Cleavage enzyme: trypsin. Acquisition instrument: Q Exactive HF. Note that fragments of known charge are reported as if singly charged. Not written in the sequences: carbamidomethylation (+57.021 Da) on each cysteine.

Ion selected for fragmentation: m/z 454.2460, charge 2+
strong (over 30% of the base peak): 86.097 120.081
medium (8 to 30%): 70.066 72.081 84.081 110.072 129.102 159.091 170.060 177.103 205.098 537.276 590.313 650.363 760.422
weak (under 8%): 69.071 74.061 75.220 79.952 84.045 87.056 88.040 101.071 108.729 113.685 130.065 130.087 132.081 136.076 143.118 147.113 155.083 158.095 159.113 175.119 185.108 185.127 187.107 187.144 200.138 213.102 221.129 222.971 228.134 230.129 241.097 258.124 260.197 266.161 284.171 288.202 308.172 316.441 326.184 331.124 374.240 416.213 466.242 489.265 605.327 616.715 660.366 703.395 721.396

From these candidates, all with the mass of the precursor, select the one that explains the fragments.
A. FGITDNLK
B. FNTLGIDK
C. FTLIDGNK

The peptide is FGITDNLK (A). For the b and y ions, the match counts are 8 for A, 2 for B and 3 for C.

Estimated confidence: 0.99
Annotation: imm. T at 74.061; imm. K-17 at 84.081; imm. L/I at 86.097; imm. N at 87.056; imm. D at 88.040; imm. F at 120.081; y1-18 at 129.102; y1-17 at 130.087; y1 at 147.113; a2 at 177.103; int NL-28 at 200.138; b2 at 205.098; int NL at 228.134; y2 at 260.197; int TDN at 331.124; y3 at 374.240; y4 at 489.265; y5 at 590.313; y6 at 703.395; y7 at 760.422